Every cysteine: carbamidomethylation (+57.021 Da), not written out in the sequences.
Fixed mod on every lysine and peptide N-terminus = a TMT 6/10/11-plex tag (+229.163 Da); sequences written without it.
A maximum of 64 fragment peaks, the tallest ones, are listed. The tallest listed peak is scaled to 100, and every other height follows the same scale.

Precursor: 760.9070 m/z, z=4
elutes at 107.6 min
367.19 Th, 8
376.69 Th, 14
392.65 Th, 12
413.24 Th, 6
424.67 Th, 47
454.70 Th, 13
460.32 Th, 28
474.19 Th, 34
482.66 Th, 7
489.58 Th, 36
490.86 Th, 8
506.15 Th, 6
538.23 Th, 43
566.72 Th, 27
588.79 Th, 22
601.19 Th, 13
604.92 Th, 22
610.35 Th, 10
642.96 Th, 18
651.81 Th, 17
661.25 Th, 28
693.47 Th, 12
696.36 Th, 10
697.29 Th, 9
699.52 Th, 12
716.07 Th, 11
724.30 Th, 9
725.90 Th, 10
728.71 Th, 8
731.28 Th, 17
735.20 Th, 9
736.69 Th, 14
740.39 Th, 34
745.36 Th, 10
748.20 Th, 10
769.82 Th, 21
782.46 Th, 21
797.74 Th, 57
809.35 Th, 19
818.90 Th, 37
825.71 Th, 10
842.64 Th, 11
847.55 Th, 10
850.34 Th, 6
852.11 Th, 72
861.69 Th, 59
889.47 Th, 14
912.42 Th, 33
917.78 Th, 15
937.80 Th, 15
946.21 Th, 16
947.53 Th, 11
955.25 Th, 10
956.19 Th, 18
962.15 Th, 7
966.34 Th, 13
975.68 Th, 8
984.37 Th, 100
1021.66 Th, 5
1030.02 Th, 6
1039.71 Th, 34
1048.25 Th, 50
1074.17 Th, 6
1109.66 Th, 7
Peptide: SHM[Oxidation]MDVQGSTQDSAIKDFVLK
Reliability: 0.65
Next best: SHMM[Oxidation]DVQGSTQDSAIKDFVLK [0.35]
From protein: Protein disulfide-isomerase A4 (PDIA4, P13667)
Location: 371-391
Organism: Homo sapiens
Precursor neutral mass: 3039.599 Da
Annotation under the best match: y2 489.58 | y5 850.34 | y10 2+ 797.74 | y11 2+ 861.69 | y12 2+ 912.42 | y14 2+ 984.37 | y15 2+ 1048.25 | b3 601.19 | b5 847.55 | b5 2+ 424.67 | b6 2+ 474.19 | b7 2+ 538.23 | b11 2+ 724.30 | b13 2+ 825.71 | b15 2+ 917.78

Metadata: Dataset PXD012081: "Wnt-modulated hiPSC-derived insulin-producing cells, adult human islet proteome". Taxonomy: Homo sapiens. Recorded for this sample: run type: fraction series; material: hiPSC-derived pancreatic endocrine cells and adult pancreatic islets (mixed in TMT pool); extract: basic pH reversed-phase peptide fraction. Enzymatic digestion was performed using trypsin. Note that the data were acquired on Orbitrap Fusion with CID fragmentation. Low-resolution MS/MS; allow 0.5 m/z on fragment masses.